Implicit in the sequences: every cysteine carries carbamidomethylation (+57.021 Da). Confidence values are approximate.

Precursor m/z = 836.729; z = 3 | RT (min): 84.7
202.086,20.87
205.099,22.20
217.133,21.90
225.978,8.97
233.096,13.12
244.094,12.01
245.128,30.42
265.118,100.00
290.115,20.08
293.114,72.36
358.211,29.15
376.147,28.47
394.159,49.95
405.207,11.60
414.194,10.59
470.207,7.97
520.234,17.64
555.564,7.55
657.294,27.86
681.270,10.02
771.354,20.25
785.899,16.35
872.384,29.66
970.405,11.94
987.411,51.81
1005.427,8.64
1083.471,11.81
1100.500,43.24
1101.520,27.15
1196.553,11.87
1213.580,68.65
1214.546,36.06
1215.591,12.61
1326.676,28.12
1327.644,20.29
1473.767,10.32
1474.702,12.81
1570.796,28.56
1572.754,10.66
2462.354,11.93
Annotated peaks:
- 405.207: y4
- 520.234: y5 +D
- 657.294: y6 +H
- 872.384: y8 +TN
- 987.411: y9 +D
- 1100.500: y10 +I
- 1213.580: y11 +L
- 1326.676: y12 +I
- 1570.796: y14 +PF
- 785.899: y14++
- 293.114: b2 +YE
- 394.159: b3 +T
- 1083.471: y10-NH3
- 1196.553: y11-NH3
- 376.147: b3-H2O
- 265.118: a2
- 205.099: internal TM-CO
- 217.133: internal PF-CO
- 233.096: internal TM
- 244.094: internal EN
- 245.128: internal PF
- 290.115: internal TMG
- 358.211: internal PFI
Peptide call: YETMGLENPFILIDTNHDNSGK (prob. 0.99)
Mods: none; Elemental formula: C109H166N28O38S; Matched intensity: 75%; Protein match: Phospho-2-dehydro-3-deoxyheptonate aldolase (SPD_1510, A0A0H2ZNQ6); Species: Streptococcus pneumoniae; Order not fixed by the main ion series: Y1-E2, M4-N8, P9-F10, T15-N16, N19-K22

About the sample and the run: Organisms in this study: Streptococcus pneumoniae TIGR4 and Streptococcus pneumoniae D39. Proteins were digested with trypsin. Instrument: Q Exactive HF.